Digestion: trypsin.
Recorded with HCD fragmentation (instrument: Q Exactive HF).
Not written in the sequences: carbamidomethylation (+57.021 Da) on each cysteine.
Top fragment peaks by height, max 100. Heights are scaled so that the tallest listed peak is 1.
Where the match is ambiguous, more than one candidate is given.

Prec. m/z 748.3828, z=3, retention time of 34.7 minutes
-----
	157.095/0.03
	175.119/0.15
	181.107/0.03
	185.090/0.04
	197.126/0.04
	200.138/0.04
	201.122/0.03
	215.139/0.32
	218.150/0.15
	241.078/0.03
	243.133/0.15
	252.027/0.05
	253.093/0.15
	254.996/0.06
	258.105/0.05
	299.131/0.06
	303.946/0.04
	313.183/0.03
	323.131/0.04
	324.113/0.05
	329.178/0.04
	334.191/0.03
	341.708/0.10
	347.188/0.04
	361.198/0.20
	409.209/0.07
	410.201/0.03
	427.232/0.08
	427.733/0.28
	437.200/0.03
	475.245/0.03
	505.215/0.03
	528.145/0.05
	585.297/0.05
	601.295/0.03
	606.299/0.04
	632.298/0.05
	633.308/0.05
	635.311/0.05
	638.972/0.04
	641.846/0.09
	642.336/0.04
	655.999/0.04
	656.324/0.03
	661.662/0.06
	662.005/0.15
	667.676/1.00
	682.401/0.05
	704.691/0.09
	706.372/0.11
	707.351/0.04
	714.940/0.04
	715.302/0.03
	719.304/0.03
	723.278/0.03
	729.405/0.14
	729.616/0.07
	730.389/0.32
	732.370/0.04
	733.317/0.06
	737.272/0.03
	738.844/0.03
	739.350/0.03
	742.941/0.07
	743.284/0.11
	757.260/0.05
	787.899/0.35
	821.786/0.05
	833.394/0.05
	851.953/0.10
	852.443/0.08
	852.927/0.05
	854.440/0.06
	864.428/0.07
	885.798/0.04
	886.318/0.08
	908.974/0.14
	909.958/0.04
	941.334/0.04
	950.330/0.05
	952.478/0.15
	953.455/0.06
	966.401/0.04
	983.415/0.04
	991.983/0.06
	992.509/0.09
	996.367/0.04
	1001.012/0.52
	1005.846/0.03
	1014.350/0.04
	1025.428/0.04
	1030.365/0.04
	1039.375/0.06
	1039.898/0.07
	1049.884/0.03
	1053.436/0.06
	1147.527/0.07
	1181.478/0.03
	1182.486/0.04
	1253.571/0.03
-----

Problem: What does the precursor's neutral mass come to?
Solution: First m/z − 1.00728, then × 3: 2242.127 Da.

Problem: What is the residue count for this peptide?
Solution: It has 19 residues.

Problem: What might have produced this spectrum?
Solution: LEPSNKYEISIDGDRHTLR
Confidence: 0.99

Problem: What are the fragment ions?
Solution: y17^3 667.676, y17^2 1001.012, y13^2 787.899, a2 215.139, y7^2 427.733, y1 175.119, y16^2 952.478, b2 243.133, y15^2 908.974, y12^2 706.372, y5^2 341.708, y14^2 851.953, y17-17^2 992.509, y11^2 641.846, internal PSNK 427.232, b4-18 409.209, y5 682.401, y10^2 585.297